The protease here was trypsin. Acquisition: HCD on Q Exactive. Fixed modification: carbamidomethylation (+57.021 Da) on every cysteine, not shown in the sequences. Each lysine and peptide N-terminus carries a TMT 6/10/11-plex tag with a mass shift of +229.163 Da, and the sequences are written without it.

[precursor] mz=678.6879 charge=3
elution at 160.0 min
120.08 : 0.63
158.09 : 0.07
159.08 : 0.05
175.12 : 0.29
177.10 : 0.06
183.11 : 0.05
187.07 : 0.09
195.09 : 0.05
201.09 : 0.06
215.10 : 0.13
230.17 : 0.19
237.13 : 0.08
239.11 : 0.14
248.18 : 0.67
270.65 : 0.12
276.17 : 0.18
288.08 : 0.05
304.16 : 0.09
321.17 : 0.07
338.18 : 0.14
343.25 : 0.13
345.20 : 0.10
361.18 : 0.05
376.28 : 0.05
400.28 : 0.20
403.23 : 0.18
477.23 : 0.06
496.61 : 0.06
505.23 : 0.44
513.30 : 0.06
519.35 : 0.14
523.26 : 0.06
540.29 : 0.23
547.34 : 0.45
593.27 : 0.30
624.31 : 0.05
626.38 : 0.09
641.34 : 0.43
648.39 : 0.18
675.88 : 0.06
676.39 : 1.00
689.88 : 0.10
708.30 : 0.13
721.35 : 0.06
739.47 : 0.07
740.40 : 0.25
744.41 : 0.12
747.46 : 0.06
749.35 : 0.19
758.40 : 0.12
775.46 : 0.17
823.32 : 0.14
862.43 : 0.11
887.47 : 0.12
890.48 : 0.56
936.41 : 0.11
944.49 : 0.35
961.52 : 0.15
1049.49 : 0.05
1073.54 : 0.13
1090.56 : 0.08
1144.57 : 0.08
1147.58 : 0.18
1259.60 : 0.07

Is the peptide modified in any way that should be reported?
No, none to report.

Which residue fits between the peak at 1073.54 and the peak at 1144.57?
Measured gap 71.03 versus residue mass 71.04: a match to alanine (A).

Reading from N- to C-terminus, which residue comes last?
Arginine (R)

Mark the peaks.
b4 676.39, imm. F 120.08, b6 890.48, b3 547.34, y5 641.34, y8 944.49, y1 175.12, y6 740.40, y4 540.29, b2 400.28, cleaved tag 230.17, b9 1147.58, a4 648.39, y3 403.23, b5 775.46, b7 961.52, internal VTH 338.18, a3 519.35, internal TH 239.11, internal VD 215.10, y9 1073.54, b1 343.25, y4++ 270.65, y7 887.47, internal DA 187.07, y2 304.16, b8 1090.56, internal HV 237.13, y10 1144.57, y1-NH3 158.09, y11 1259.60, y5++ 321.17, y4-NH3 523.26, a5 747.46, internal AE 201.09, internal DA-CO 159.08, y5-NH3 624.31

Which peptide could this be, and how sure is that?
LGFEVDAEGFVTHVER [confident, 99%]

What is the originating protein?
Signal-induced proliferation-associated protein 1 (SIPA1, Q96FS4), residues 698 to 713.